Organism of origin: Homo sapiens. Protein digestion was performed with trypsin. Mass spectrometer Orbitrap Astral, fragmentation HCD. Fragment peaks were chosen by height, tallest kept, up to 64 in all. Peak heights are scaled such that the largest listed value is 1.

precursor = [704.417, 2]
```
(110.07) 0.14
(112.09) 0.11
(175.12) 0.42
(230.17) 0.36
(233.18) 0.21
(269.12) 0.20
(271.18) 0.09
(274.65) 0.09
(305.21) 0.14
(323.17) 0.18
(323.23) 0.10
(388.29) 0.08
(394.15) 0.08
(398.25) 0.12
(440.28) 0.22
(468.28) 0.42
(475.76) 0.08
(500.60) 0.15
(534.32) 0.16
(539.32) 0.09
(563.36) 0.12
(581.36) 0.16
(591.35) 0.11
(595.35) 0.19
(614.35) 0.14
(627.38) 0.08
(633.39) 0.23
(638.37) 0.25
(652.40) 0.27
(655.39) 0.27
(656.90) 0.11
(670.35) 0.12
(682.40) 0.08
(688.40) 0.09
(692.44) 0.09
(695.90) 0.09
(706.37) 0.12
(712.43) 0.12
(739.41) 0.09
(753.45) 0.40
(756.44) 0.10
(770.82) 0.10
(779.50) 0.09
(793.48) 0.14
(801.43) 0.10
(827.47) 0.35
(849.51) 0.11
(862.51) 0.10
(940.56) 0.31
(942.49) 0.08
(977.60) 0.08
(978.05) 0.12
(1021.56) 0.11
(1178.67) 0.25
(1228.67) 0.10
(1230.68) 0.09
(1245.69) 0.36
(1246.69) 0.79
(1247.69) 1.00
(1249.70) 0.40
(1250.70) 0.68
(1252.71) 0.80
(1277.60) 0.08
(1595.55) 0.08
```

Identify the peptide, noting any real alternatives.
1) [+304.2071]-YIATPNGVLR - 99%

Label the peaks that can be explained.
immonium R-NH3 112.09; y1 175.12; PNG internal 269.12; y2-NH3 271.18; cleaved tag 305.21; a1 440.28; b1 468.28; b2-H2O 563.36; b2 581.36; y6-NH3 638.37; b3 652.40; y6 655.39; parent-NH3^2 695.90; y7-NH3 739.41; b4 753.45; y7 756.44; y8 827.47; y9 940.56; b7 1021.56

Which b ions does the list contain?
b1, b2, b3, b4 and b7.

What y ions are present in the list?
y1, y6, y7, y8 and y9.